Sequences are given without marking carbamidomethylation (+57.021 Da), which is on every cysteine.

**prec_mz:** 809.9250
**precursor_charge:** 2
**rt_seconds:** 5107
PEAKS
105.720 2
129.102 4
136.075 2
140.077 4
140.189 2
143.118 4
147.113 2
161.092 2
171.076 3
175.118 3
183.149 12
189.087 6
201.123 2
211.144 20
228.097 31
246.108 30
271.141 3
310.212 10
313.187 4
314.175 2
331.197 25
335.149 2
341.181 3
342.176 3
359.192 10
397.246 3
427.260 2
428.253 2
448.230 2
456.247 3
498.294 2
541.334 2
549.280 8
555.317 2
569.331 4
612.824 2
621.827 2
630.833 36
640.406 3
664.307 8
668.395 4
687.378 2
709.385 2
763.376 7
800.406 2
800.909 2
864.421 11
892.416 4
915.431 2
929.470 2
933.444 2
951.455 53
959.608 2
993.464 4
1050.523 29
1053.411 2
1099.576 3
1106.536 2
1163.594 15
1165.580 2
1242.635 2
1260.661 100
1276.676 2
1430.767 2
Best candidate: STGLPLVSTVDTICR
Confidence: very strong
Alternative assignments: none
Calculated monoisotopic mass: 1617.8396 Da
Precursor error: -2.6 ppm
Cleavages seen: 13 of 14
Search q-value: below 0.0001
Protein's organism: Bacteroides intestinalis
Order not fixed by the main ion series: S1-T2
Annotation: 1260.661 is y11, 951.455 is y8, 630.833 is y11^2+, 228.097 is b3-H2O, 246.108 is b3, 1050.523 is y9, 331.197 is a4, 211.144 is internal LP, 183.149 is internal LP-CO, 864.421 is y7, 310.212 is internal PLV, 359.192 is b4, 664.307 is y5, 549.280 is y4, 763.376 is y6, 189.087 is b2, 569.331 is b6, 668.395 is b7, 175.118 is y1, 171.076 is b2-H2O, 640.406 is a7, 456.247 is b5, 397.246 is internal PLVS, 341.181 is b4-H2O, 335.149 is y2, 621.827 is y11-H2O^2+, 1430.767 is y13, 541.334 is a6, 201.123 is internal TV, 687.378 is y12^2+, 161.092 is a2, 428.253 is a5, 933.444 is y8-H2O, 448.230 is y3, 498.294 is internal PLVST

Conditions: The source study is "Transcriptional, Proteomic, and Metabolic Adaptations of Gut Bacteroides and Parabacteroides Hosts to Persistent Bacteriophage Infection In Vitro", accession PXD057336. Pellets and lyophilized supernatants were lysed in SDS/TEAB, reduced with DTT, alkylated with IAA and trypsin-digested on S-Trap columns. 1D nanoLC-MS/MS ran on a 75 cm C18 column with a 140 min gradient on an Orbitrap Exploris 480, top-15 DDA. The sample was digested using trypsin. The spectra come from Orbitrap Exploris 480, and fragmentation was by HCD.